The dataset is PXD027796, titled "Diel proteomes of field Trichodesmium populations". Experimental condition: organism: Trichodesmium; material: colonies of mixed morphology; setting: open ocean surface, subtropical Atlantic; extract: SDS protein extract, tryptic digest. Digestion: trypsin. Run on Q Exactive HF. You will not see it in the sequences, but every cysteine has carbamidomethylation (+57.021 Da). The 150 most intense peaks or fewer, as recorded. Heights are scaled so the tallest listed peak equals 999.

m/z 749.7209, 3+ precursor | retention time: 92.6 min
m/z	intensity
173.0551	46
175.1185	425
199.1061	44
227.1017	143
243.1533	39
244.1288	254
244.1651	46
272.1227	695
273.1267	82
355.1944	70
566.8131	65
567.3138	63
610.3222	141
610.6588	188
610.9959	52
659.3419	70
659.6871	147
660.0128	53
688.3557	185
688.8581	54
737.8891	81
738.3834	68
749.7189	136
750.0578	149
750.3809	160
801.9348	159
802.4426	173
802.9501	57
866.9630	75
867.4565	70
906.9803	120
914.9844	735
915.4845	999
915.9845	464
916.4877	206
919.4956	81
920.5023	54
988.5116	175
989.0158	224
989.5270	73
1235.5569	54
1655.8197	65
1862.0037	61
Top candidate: DGVFPEKVNEGRPYAGKIDR (confidence 90%)
Modified residues: none | Calculated mass: 2246.1444 Da | Matched intensity: 80% | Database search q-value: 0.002 | Observed mass: 2246.141 Da | Order not fixed by the main ion series: D1-G2, P5-E6, N9-E10, G11-R12, P13-D19
Explained peaks:
ion	m/z
y(16)^2 13C	915.4845
y(16)^2	914.9844
b(3)	272.1227
y(16)^2 13C2	915.9845
y(1)	175.1185
a(3)	244.1288
y(17)^2 13C	989.0158
y(16)^2 13C3	916.4877
y(12)^2	688.3557
y(17)^2	988.5116
y(14)^2 13C	802.4426
y(14)^2	801.9348
precursor^3 13C	750.0578
PE internal	227.1017
precursor^3	749.7189
b(3) 13C	273.1267
y(13)^2	737.8891
y(8)	919.4956
PEK internal	355.1944
y(10)^2	566.8131
y(10)^2 13C	567.3138
y(14)^2 13C2	802.9501
y(12)^2 13C	688.8581
y(8) 13C	920.5023
b(2)	173.0551
PE-CO internal	199.1061